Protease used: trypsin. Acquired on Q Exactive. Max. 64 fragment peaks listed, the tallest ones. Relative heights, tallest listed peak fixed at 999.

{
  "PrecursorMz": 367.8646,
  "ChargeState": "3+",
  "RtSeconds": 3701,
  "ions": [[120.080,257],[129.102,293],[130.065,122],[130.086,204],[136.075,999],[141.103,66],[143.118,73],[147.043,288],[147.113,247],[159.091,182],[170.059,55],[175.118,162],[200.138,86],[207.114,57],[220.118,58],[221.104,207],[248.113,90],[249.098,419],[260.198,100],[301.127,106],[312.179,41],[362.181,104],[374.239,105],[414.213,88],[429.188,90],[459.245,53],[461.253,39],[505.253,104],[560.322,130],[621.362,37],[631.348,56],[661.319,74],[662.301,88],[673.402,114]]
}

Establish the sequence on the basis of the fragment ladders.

The precursor at m/z 367.8646 with charge 3+ has a neutral mass of 1100.572 Da.

Take water plus a proton (19.018) as the start and read the y series from the C-terminus:
y1 147.113: +128.095 = K
y2 260.198: +113.085 = L/I
y3 374.239: +114.041 = N
y4 560.322: +186.083 = W
y5 673.402: +113.080 = L/I
From the final y ion to the full peptide (MH+): 428.18 = an unassigned stretch

These singly charged ions give only part of the sequence: {428.18}LWNLK. L = Leu or Ile.

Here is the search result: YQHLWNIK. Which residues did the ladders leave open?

428.18 Da is YQH, whose residues add up to 428.181.
Peptide mass: 1100.577 Da (calculated).

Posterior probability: 99%
Interpreted peaks: 136.075 -> imm(Y), 129.102 -> y1-H2O, 147.113 -> y1, 130.086 -> y1-NH3, 159.091 -> imm(W), 560.322 -> y4, 673.402 -> y5, 301.127 -> internal-WN, 374.239 -> y3, 260.198 -> y2, 429.188 -> b3, 414.213 -> internal-LWN, 461.253 -> y7-NH3++